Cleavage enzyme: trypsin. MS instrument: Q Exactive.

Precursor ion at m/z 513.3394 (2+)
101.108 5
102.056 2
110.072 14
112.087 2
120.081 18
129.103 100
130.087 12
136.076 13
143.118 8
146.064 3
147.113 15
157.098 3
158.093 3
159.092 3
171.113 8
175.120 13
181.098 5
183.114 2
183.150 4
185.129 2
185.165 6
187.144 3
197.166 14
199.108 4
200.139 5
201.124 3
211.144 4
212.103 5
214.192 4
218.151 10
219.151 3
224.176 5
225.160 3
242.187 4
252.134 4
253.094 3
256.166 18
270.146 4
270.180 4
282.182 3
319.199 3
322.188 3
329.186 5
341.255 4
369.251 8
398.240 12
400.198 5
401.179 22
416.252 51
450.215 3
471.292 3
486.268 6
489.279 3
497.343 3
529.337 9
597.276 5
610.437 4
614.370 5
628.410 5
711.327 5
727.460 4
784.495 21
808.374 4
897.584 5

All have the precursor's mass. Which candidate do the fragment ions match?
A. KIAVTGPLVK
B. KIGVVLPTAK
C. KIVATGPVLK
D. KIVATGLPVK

Best fit: B

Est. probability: 99%
Fragment annotation: a1 (101.108); y1-H2O (129.103); y1-NH3 (130.087); y1 (147.113); y2-H2O (200.139); y2-NH3 (201.124); a2 (214.192); y2 (218.151); b2-H2O (224.176); b2-NH3 (225.160); b2 (242.187); PTA-H2O internal (252.134); y5-H2O^2 (256.166); PTA internal (270.146); IGV internal (270.180); b3-NH3 (282.182); y3 (319.199); IGVV internal (369.251); y4-H2O (398.240); y4 (416.252); b5 (497.343); y5 (529.337); b6 (610.437); y6 (628.410); y8 (784.495); y9 (897.584)